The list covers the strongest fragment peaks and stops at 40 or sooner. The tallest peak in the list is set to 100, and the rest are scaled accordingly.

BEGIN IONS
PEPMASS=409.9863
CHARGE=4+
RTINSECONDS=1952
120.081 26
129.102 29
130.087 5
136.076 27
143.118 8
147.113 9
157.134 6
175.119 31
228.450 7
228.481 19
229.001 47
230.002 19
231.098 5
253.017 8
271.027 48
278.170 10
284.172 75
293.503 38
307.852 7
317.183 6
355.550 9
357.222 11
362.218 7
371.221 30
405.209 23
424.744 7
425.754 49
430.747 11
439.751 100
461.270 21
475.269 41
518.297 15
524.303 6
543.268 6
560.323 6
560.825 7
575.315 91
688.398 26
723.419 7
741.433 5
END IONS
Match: RRIEVSHALGLTER
Match confidence: high, 99%
Could also be: none
Theoretical neutral mass: 1635.9169 Da; Precursor error: -0.5 ppm; Cleavages seen: 8 of 13; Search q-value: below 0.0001; Measured neutral mass: 1635.916 Da
Labelled peaks:
y1	175.119
internal TE	231.098
b4++	278.170
b7+++	293.503
b8+++	317.183
b6-H2O++	362.218
b6++	371.221
y3	405.209
b7-H2O++	430.747
b7++	439.751
b8++	475.269
y4	518.297
b10++	560.323
b10++ M+1	560.825
y5	575.315
y6	688.398
b6-H2O	723.419
b6	741.433

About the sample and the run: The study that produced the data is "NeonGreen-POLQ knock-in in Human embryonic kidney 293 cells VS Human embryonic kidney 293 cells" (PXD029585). Sample from Homo sapiens. Recorded for this sample: strain: HEK-293T; material: nuclear extract; extract: mNeonGreen-Trap immunoprecipitation. Digestion enzyme: trypsin. The instrument was Orbitrap Exploris 480, and the fragmentation method was HCD.